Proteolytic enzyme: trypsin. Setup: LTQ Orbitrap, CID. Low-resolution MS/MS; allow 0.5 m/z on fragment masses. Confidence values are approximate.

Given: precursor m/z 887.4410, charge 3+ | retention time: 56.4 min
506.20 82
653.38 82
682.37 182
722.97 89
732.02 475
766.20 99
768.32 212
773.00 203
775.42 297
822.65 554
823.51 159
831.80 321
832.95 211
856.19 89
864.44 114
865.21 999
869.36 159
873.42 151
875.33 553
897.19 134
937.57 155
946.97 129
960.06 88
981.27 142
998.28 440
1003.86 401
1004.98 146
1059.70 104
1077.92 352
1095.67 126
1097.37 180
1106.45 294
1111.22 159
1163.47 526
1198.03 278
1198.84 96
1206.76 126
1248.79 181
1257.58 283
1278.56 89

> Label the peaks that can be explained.
506.20 y5; 653.38 y6 +F; 768.32 y7 +D; 897.19 y8 +E; 998.28 y9 +T; 1111.22 y10 +I; 682.37 b13 2+; 732.02 b14 2+ +V; 775.42 b15 2+ +S; 831.80 b16 2+ +I; 946.97 b18 2+ +TE; 1077.92 b20 2+ +DF; 1106.45 b21 2+ +G; 1163.47 b22 2+ +N; 981.27 y9-NH3; 856.19 b8-H2O; 722.97 b14-H2O 2+; 873.42 b17-H2O 2+; 1097.37 b21-H2O 2+; 1198.03 b23-H2O 2+; 1257.58 b24 2+ or y24 2+

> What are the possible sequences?
FRSEAPADFASIAVSITEDFGNSTK
ID confidence: 99%

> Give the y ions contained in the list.
y5, y6, y7, y8, y9 and y10.

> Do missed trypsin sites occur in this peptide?
1 missed: after R2.